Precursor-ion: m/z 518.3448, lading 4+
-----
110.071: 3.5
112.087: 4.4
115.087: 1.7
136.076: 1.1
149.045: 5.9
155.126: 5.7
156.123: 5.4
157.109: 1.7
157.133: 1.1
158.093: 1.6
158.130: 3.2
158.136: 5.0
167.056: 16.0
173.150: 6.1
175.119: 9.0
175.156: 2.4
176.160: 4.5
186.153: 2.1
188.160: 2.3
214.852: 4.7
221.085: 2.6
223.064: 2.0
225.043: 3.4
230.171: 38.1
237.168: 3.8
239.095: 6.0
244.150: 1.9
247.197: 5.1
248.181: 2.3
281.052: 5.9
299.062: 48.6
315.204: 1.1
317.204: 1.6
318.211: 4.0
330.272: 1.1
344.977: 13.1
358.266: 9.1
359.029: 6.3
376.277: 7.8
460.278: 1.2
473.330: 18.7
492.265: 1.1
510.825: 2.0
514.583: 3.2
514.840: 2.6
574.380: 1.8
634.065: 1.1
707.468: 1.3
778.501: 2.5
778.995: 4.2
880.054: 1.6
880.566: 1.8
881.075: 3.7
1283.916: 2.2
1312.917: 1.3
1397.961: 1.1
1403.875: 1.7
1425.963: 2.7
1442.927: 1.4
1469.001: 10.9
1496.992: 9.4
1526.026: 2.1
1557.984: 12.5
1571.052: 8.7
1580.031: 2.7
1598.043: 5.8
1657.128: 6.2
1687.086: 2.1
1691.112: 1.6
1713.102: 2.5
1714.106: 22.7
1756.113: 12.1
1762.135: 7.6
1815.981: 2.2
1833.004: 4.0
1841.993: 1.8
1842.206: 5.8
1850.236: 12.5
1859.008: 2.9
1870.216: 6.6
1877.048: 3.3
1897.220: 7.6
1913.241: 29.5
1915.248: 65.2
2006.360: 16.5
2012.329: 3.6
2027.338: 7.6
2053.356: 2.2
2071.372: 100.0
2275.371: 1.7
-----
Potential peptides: {"K[+229.1629]PK[+229.1629]K[+229.1629]AAGGATPK[+229.1629]": "45%", "[+229.1629]-KPK[+229.1629]K[+229.1629]AAGGATPK[+229.1629]": "25%"}
What each peak is, assuming the first:
mz,ion
230.171,whole tag
237.168,y2(2+)
330.272,a1
358.266,y1-H2O
376.277,y1
473.330,y2
574.380,y3
1397.961,a8
1425.963,b8
1469.001,a9
1496.992,b9
1580.031,b10-H2O
1598.043,b10
1713.102,y11

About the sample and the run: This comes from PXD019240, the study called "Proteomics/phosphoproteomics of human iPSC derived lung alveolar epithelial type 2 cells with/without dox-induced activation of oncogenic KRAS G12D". The sample is from Homo sapiens. Sample details: strain: iPSC line with NKX2-1 GFP and SFTPC tdTomato reporters; material: iPSC-derived alveolar epithelial type 2 cells; genotype: doxycycline-inducible KRAS G12D in AAVS1; extract: phosphopeptide enrichment; tmt mix: doxycycline vs vehicle. enzyme=trypsin. Source instrument: Q Exactive HF-X. Fragment peaks have been charge-reduced to 1+ wherever their charge could be determined.